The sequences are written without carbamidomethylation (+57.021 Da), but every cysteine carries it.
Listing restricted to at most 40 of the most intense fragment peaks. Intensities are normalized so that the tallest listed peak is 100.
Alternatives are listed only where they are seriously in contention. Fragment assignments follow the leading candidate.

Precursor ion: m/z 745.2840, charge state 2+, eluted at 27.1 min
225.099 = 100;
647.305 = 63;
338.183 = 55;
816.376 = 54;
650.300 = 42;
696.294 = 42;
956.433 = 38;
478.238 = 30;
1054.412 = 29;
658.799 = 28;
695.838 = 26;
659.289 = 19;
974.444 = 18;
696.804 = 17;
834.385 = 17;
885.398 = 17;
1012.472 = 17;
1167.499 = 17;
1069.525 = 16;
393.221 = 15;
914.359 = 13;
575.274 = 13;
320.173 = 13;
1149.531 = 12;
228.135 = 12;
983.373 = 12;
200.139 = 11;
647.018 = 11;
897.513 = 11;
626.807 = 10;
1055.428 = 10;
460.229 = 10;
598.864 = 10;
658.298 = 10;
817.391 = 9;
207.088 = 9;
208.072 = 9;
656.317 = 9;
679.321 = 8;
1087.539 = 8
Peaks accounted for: y3 393.221, y5 650.300, y7 914.359, b2 225.099, b3 338.183, y7-H3PO4 816.376, y8-H3PO4 983.373, y9-H3PO4 1054.412, y10-H3PO4 1167.499, b2-H2O 207.088, b3-H2O 320.173, b5-H3PO4 478.238, prec-H3PO4^2+ 696.294
Proposed sequence: SHIAS(ph)PS(ph)PCPDR(+6) - 99%
Modifications: phosphorylation on S5, phosphorylation on S7 and a heavy SILAC label on R12
Formula: C48[13C]6H88N18O25P2S
Mass error: -2.1 ppm
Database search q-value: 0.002
Taxon: Homo sapiens
Measured neutral mass: 1488.553 Da
Order not fixed by the main ion series: S1-H2, A4-S5, P6-S7, P8-C9, P10-R12

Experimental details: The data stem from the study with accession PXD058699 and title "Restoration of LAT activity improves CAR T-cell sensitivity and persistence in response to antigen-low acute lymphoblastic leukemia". Source organism: Homo sapiens. Experimental condition: strain: Jurkat (CD22BBz CAR clone) co-incubated with NALM6; material: cells; time: 15 min co-incubation; extract: phosphopeptides (TiO2 and Fe-NTA enrichment); fraction: high pH fraction 5. Cleavage enzyme: trypsin. Instrument and fragmentation method: Q Exactive HF-X, HCD.